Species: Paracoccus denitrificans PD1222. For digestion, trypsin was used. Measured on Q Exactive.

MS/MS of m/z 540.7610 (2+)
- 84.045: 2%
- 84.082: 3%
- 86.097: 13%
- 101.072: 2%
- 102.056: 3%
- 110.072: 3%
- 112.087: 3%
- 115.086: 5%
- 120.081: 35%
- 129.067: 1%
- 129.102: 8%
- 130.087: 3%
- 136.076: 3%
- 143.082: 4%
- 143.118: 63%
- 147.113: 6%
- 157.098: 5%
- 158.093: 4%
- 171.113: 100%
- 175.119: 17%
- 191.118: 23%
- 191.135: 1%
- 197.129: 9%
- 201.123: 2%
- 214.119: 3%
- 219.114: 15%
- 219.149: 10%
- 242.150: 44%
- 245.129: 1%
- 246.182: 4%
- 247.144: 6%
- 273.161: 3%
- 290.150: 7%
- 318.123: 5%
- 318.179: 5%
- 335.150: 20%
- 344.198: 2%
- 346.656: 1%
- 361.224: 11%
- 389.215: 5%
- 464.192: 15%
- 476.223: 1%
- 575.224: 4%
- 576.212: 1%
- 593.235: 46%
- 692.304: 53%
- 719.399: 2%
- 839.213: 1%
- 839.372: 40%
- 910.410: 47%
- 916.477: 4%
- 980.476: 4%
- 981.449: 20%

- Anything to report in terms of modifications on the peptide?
  Yes, as follows: carbamidomethylation on C8.

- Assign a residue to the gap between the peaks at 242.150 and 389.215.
  A gap of 147.065 fits phenylalanine (F), residue mass 147.068.

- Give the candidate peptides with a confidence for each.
  VAAFVEEC[+57.0215]R
Posterior probability: 0.99
Alternative assignments: none in contention

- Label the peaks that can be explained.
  [(175.119, "y1"), (335.150, "y2"), (464.192, "y3"), (593.235, "y4"), (692.304, "y5"), (346.656, "y5++"), (839.372, "y6"), (910.410, "y7"), (981.449, "y8"), (171.113, "b2"), (242.150, "b3"), (389.215, "b4"), (158.093, "y1-NH3"), (318.123, "y2-NH3"), (575.224, "y4-H2O"), (576.212, "y4-NH3"), (143.118, "a2"), (361.224, "a4"), (115.086, "int. AA-CO"), (143.082, "int. AA"), (191.118, "int. AF-CO"), (219.114, "int. AF"), (219.149, "int. FV-CO"), (247.144, "int. FV"), (290.150, "int. AAF"), (318.179, "int. AFV"), (84.045, "imm(E-H2O)"), (102.056, "imm(E)"), (112.087, "imm(R-NH3)"), (120.081, "imm(F)")]

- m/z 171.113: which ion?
  At m/z 171.113: b2, corresponding to the first 2 residues (VA), charge 1+.

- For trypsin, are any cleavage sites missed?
  None were missed.

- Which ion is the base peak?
  The peak at m/z 171.113 is b2: the first 2 residues (VA), charge 1+.